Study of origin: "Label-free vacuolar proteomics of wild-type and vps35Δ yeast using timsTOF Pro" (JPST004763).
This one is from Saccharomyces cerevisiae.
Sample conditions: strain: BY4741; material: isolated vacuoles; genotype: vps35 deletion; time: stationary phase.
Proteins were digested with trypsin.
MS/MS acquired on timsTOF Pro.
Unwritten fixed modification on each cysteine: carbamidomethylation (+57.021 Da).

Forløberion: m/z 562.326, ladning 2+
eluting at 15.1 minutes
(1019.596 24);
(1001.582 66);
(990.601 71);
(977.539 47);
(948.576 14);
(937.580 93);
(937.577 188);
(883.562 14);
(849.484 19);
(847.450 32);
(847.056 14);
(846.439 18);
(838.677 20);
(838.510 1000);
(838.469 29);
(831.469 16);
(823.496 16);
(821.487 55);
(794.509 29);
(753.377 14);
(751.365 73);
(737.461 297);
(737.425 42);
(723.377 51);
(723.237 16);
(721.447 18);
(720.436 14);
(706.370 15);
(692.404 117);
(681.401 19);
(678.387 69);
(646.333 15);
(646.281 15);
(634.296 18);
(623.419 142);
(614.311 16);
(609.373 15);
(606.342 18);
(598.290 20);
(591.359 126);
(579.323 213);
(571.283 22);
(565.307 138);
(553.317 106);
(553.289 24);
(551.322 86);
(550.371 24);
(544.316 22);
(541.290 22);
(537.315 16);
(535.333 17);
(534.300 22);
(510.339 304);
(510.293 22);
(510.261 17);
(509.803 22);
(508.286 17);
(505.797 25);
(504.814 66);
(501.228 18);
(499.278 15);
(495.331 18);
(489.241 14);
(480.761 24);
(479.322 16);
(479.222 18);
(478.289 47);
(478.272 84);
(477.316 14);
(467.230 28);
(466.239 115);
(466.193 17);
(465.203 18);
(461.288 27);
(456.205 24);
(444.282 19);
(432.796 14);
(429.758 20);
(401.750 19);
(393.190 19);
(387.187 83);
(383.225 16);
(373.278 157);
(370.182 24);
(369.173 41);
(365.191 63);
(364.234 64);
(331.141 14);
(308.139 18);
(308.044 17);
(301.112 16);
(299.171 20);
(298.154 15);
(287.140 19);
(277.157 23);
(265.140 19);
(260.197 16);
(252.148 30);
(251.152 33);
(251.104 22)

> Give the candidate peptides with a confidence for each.
* DAVTNIHLLK	secure, 99%

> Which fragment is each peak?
{"y2": 260.20, "y3": 373.28, "y4": 510.34, "y5": 623.42, "y6": 737.46, "y7": 838.51, "y8": 937.58, "y9^2+": 504.81, "b4": 387.19, "b5": 501.23, "b6": 614.31, "b7": 751.37, "b9": 977.54, "y6-NH3": 720.44, "y7-NH3": 821.49, "y9-H2O": 990.60, "b4-H2O": 369.17, "b8-H2O": 846.44, "b9-NH3^2+": 480.76, "a7": 723.38, "parent-H2O^2+": 553.32, "internal-IHL": 364.23, "internal-NIH": 365.19, "internal-TNIH": 466.24, "internal-IHLL": 477.32, "internal-NIHL": 478.27}